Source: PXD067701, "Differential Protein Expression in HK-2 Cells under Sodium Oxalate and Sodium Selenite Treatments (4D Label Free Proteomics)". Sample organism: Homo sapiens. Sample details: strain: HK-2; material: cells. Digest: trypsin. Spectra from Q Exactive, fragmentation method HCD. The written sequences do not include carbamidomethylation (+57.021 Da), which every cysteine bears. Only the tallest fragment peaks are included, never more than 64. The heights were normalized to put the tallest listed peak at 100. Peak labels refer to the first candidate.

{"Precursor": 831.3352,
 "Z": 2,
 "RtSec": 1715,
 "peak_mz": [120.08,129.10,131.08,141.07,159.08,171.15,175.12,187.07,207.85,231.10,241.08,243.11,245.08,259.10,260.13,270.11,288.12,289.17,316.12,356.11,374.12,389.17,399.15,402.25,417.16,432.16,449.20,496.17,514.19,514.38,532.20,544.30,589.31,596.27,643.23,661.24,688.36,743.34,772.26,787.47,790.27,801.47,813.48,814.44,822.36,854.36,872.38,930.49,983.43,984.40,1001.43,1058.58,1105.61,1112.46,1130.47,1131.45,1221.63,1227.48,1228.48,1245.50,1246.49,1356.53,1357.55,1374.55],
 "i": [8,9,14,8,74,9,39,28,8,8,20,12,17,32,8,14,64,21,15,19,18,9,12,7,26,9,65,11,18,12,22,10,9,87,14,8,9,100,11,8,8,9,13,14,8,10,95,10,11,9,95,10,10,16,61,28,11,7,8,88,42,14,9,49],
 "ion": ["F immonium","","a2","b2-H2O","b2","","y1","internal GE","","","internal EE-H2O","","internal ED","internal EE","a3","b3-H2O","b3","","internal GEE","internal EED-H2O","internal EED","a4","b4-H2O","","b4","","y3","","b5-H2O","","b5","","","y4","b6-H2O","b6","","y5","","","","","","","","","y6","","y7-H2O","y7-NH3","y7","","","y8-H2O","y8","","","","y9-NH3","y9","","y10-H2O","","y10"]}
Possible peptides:
1. TGEEDEEEFFCNR: confident, 99%
PTMs: only the fixed ones
Molecular formula: C68H96N18O29S
Explained intensity: 78%
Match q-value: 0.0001
Taxon: Homo sapiens
Observed mass: 1660.656 Da
Order not shown by the fragments: T1-G2, C11-N12